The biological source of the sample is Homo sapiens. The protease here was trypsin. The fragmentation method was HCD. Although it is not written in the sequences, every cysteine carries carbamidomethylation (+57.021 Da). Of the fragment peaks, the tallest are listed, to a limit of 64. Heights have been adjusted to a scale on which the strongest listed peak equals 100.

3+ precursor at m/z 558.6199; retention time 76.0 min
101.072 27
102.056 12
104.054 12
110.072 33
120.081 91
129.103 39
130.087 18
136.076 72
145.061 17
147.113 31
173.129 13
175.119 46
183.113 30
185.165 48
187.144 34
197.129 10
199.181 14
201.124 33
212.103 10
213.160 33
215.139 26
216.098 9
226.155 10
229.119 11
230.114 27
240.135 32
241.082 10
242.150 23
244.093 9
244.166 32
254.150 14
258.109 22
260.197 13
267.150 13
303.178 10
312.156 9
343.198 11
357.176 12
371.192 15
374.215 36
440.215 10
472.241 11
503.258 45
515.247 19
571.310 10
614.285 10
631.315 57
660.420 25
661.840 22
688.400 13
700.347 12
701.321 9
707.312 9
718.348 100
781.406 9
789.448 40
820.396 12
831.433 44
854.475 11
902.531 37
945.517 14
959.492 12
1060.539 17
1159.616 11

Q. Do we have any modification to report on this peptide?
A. Yes. Modification entry: carbamylation on the N-terminus.

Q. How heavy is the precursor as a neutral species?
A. First m/z − 1.00728, then × 3: 1672.838 Da.

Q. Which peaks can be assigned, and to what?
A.
* 101.072 = immonium Q
* 102.056 = immonium E
* 145.061 = b1
* 175.119 = y1
* 240.135 = b2-18
* 303.178 = y2
* 343.198 = internal-TQL
* 357.176 = internal-QEV
* 371.192 = internal-LQE
* 374.215 = y3
* 503.258 = y4
* 515.247 = b4
* 614.285 = y5-17
* 631.315 = y5
* 701.321 = y6-17
* 718.348 = y6
* 831.433 = y7
* 959.492 = y8
* 1060.539 = y9
* 1159.616 = y10

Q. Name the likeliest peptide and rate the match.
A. (+43.01)-TLQEVTQLSQEAQR (0.99)

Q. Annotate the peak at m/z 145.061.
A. The ion b1 gives the peak at m/z 145.061; it corresponds to the first residue (T), charge 1+.

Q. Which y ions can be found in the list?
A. y1, y2, y3, y4, y5, y6, y7, y8, y9 and y10.